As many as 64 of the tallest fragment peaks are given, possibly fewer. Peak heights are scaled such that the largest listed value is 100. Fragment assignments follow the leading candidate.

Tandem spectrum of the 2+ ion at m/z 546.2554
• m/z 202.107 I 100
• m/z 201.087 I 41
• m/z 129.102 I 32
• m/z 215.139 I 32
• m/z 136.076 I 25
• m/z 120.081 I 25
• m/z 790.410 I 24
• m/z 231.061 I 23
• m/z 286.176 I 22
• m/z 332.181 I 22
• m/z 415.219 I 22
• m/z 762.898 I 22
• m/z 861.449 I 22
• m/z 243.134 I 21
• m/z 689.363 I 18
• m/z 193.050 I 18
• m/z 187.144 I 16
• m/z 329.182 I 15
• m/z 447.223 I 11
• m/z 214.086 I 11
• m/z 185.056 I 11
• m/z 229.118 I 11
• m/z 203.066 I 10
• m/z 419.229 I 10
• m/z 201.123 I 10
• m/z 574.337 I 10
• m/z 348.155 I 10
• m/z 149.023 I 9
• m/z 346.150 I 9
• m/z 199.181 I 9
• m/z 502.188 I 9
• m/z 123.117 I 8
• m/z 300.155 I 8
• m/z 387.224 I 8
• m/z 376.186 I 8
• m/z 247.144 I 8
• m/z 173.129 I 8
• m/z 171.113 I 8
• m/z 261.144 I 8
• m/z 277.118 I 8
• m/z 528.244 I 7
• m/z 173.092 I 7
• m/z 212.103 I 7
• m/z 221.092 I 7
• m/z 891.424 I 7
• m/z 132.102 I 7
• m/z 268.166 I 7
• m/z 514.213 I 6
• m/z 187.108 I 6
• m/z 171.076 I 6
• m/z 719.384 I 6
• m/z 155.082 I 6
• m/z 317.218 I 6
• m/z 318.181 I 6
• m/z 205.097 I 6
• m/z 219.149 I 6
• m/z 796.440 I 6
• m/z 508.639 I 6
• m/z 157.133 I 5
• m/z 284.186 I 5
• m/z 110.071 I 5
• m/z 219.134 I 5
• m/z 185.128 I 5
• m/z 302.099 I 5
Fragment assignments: 317.22 is y3 +GIK | 574.34 is y5 +AW | 689.36 is y6 +D | 790.41 is y7 +T | 861.45 is y8 +A | 231.06 is b2 +DD | 302.10 is b3 +A | 129.10 is y1-H2O | 203.07 is a2
Peptide matches:
1) DDATDAWGIK, probability 0.90
Mods: none; Chemical formula: C47H70N12O18; Monoisotopic mass: 1090.4931 Da; Error: +2.9 ppm; Matched intensity: 18%; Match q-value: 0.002; Measured neutral mass: 1090.496 Da

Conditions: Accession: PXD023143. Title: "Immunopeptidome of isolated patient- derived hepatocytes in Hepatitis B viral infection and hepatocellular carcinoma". The origin of the sample is Homo sapiens. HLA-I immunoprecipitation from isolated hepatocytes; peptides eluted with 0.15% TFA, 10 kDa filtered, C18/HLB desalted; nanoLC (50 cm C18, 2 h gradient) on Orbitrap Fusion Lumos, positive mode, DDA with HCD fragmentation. The workflow contained no protease digestion step. These are HCD spectra acquired on Orbitrap Fusion Lumos.